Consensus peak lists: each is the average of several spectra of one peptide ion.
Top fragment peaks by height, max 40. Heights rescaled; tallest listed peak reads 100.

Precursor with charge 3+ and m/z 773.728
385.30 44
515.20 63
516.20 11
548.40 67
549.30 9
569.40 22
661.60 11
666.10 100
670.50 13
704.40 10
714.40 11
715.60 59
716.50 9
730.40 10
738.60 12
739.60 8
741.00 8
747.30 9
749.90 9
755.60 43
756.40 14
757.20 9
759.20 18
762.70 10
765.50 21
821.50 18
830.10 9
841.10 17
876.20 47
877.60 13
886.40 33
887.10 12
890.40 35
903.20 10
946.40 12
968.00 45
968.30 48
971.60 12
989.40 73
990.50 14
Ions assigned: 666.10 y11^2; 989.40 b9; 548.40 y4; 715.60 y12^2; 968.30 b17^2; 876.20 y15^2; 385.30 y3; 890.40 b8; 886.40 b16^2; 569.40 b5; 821.50 y6; 990.50 b9 iso1; 670.50 b6; 877.60 b16-18^2; 971.60 b9-18; 661.60 y5; 714.40 b13^2; 549.30 y4 iso1; 749.90 b14^2; 830.10 b15^2; 741.00 b14-18^2
Shortlist:
  IDPNETGYVPLDLAC[Carbamidomethyl]LYPLR (fairly confident)
Modifications: carbamidomethylation on C15
Taxon: Schizosaccharomyces pombe
Stretches of unproven order: I1-E5, G7-Y8, P10-L13, P18-R20

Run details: Species: Schizosaccharomyces pombe. Fragmentation mode: CID. Fragment tolerance: 0.5 m/z.